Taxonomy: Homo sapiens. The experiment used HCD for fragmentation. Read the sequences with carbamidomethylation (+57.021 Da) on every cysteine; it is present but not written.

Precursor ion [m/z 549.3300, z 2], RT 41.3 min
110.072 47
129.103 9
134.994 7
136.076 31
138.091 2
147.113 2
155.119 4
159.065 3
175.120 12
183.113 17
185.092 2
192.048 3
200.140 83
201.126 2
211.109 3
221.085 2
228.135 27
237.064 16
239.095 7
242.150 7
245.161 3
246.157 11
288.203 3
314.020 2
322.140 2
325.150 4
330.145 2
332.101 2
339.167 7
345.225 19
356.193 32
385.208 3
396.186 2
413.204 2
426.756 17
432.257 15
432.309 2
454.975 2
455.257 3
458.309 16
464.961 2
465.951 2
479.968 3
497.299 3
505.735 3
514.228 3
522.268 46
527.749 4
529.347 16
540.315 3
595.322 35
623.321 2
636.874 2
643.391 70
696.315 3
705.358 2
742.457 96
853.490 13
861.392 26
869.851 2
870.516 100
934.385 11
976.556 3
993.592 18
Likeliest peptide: NLQVNALVAR (high, 90%)
PTMs: none; Precursor error: +9.2 ppm; Protein match: DNA-binding protein RFX5 (RFX5, P48382); Position in protein: 319-328; Order not shown by the fragments: N1-L2
Annotated peaks: {"y1+": 175.12, "a2+": 200.14, "b2-NH3+": 211.11, "b2+": 228.14, "internal LQ": 242.15, "y2+": 246.16, "b3-NH3+": 339.17, "y3+": 345.23, "b3+": 356.19, "b4+": 455.26, "y4+": 458.31, "y5+": 529.35, "b6-NH3+": 623.32, "y6+": 643.39, "y7+": 742.46, "y8-NH3+": 853.49, "y8+": 870.52}